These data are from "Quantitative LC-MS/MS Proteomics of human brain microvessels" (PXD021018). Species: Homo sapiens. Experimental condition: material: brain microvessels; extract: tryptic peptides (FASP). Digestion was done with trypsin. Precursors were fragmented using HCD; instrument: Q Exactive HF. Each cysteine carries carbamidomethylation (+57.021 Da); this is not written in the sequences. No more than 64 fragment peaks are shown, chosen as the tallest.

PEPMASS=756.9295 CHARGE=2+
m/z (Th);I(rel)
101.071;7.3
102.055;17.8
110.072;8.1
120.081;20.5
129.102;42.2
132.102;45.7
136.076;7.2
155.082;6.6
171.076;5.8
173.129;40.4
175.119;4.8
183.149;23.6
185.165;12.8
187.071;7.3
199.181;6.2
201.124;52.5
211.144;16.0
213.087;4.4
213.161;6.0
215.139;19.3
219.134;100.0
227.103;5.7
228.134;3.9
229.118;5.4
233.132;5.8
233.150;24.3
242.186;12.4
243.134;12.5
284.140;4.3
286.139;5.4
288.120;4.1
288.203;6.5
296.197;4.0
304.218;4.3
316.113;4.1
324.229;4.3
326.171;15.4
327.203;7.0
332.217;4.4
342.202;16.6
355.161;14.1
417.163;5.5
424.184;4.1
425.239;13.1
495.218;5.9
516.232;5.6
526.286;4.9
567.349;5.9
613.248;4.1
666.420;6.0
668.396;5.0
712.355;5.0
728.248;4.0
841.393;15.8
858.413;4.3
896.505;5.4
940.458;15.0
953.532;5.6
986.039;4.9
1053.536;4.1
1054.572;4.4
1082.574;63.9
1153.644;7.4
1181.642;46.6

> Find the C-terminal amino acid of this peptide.
Leucine or isoleucine, symbol L/I.

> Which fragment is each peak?
immonium E 102.055
y1 132.102
internal LP-CO 183.149
internal VI-CO 185.165
internal EG 187.071
y2-H2O 201.124
internal LP 211.144
internal VI 213.161
y2 219.134
internal ID 229.118
b2 242.186
internal GEV 286.139
internal TEG 288.120
internal EGE 316.113
internal LPI 324.229
internal PID 326.171
y3 332.217
internal EVI 342.202
internal TEGE 417.163
internal PIDV 425.239
internal PIDVT 526.286
b5 567.349
b6 666.420
b8 896.505
b9 953.532
a10 1054.572
b10 1082.574
a11 1153.644
b11 1181.642

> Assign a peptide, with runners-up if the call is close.
KLPIDVTEGEVISL
Probability correct: 0.99

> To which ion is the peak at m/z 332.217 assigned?
That peak, m/z 332.217, is y3: the last 3 residues (ISL), charge 1+.

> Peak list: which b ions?
b2, b5, b6, b8, b9, b10 and b11.

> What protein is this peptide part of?
Polypyrimidine tract-binding protein 1 (PTBP1, P26599), residues 65 to 78.